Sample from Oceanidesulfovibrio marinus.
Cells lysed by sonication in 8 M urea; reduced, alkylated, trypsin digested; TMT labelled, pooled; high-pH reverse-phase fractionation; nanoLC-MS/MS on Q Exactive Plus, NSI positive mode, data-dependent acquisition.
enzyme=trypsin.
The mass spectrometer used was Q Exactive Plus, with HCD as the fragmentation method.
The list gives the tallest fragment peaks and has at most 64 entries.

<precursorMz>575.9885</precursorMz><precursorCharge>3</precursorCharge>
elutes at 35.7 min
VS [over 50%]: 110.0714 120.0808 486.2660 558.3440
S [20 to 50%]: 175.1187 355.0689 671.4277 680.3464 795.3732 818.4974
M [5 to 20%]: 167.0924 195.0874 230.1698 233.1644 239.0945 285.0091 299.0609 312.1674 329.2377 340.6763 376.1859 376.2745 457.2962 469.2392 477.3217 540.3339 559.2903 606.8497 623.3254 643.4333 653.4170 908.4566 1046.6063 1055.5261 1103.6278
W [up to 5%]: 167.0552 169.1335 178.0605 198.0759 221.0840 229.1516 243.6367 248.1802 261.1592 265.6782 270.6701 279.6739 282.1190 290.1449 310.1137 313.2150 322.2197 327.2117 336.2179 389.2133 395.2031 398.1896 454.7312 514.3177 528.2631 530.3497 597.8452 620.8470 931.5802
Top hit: [+229.1629]-VQTIFLDGHPVDR (high)
Modifications: a TMT 6/10/11-plex tag on the N-terminus
Elemental formula: C75[13C]4H125N20[15N]O22
Monoisotopic mass: 1724.9413 Da
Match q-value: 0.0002
Measured neutral mass: 1724.944 Da
Explained peaks: 110.0714 [immonium H], 120.0808 [immonium F], 167.0924 [internal GH-CO], 175.1187 [y1+], 195.0874 [internal GH], 230.1698 [tag ion], 233.1644 [internal IF-CO], 243.6367 [y4++], 261.1592 [internal IF], 290.1449 [y2+], 310.1137 [internal DGH], 312.1674 [y5++], 329.2377 [b1+], 340.6763 [y6++], 376.1859 [internal FLD], 389.2133 [y3+], 398.1896 [y7++], 454.7312 [y8++], 457.2962 [b2+], 469.2392 [y4-NH3+], 486.2660 [y4+], 528.2631 [y9++], 530.3497 [a3+], 540.3339 [b3-H2O+], 558.3440 [b3+], 620.8470 [b9++], 623.3254 [y5+], 643.4333 [a4+], 653.4170 [b4-H2O+], 671.4277 [b4+], 680.3464 [y6+], 795.3732 [y7+], 818.4974 [b5+], 908.4566 [y8+], 931.5802 [b6+], 1046.6063 [b7+], 1055.5261 [y9+], 1103.6278 [b8+]